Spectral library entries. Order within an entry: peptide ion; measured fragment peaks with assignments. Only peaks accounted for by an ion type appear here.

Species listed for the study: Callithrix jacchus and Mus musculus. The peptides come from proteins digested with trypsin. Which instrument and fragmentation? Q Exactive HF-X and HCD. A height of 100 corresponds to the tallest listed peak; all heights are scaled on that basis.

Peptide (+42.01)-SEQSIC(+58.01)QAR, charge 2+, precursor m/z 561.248
84.045 46 Imm-E-18
86.097 100 Imm-L/I
101.071 56 Imm-Q
102.055 53 a1
130.050 21 b1
175.119 56 y1
241.081 16 b2-18
535.229 31 y4
648.307 22 y5
735.343 28 y6
Confidence in the match: secure